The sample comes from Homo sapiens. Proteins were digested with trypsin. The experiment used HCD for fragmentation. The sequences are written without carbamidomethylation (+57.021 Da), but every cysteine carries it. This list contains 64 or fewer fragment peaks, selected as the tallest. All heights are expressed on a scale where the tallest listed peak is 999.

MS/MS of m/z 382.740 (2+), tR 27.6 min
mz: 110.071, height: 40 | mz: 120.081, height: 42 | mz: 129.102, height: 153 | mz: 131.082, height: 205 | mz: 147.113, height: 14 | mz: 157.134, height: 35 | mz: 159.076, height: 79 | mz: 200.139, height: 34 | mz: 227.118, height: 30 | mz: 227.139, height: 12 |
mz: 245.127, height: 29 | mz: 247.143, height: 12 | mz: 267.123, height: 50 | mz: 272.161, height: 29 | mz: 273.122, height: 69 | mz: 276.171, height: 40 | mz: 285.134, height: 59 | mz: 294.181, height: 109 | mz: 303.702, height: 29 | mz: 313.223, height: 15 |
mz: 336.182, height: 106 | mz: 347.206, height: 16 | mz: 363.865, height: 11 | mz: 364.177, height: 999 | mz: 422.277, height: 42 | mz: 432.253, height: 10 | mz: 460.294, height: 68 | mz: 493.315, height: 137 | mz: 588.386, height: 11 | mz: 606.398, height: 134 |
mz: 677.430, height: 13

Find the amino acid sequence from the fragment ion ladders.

The precursor is at m/z 382.740, its charge is 2+, and its neutral mass is 763.465 Da.

y series, read from the C-terminus, starting from water plus a proton (19.018):
y1 147.113: +128.095 = K
y2 294.181: +147.068 = F
y3 422.277: +128.096 = K
y4 493.315: +71.038 = A
y5 606.398: +113.083 = L/I
y6 677.430: +71.032 = A
Mass difference, last y ion to MH+: 87.04 = S

Starting from a proton (1.007), the b series reads from the N-terminus:
b2 159.076: +158.069 = a gap, perhaps A + S, or G + T
b3 272.161: +113.085 = L/I

The peptide that matches is SALAKFK, with a calculated mass of 763.459 Da. Note that the steps do not separate L from I.

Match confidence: 90%
Explained peaks:
120.081 Imm-F
129.102 y1-H2O
131.082 a2
147.113 y1
159.076 b2
272.161 b3
276.171 y2-H2O
294.181 y2
303.702 y5 2+
313.223 internal LAK
347.206 internal AKF
422.277 y3
460.294 internal LAKF
493.315 y4
606.398 y5
677.430 y6